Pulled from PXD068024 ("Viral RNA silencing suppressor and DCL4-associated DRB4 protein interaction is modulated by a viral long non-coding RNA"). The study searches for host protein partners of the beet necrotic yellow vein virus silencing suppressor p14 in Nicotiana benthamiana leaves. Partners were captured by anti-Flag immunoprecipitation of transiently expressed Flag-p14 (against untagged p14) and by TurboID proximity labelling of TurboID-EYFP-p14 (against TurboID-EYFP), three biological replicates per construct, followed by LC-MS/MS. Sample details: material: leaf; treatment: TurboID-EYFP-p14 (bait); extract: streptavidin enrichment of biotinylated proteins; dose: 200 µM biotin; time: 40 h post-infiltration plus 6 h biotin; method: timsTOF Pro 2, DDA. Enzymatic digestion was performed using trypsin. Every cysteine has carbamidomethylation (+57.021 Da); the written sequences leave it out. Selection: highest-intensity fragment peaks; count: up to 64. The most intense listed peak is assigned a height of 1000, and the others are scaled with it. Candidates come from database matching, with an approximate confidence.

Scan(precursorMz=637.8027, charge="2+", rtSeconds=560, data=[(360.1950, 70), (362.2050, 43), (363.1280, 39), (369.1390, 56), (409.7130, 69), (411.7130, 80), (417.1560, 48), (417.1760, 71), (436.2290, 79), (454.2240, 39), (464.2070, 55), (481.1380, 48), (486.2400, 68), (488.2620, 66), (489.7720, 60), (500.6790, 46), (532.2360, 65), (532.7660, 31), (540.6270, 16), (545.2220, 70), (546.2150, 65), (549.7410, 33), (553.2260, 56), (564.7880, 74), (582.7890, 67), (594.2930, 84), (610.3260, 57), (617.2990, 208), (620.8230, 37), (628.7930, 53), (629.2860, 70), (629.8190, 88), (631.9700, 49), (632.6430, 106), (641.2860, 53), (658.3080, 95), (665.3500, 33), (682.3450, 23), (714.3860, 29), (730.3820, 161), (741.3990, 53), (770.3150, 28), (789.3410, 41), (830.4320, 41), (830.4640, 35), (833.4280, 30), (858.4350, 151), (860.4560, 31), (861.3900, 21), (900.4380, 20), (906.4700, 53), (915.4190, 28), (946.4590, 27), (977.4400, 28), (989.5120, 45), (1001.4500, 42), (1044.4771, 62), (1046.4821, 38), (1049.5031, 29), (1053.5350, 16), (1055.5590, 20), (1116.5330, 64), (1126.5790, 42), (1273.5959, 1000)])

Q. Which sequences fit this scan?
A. SAEEQLEQQGR
Confidence: high

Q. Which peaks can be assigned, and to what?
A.
mz,ion
360.1950,y3
488.2620,y4
617.2990,y5
730.3820,y6
858.4350,y7
1116.5330,y9
594.2930,y10++
417.1560,b4
545.2220,b5
658.3080,b6
915.4190,b8
641.2860,b6-NH3
770.3150,b7-NH3
628.7930,p-H2O++
629.2860,p-NH3++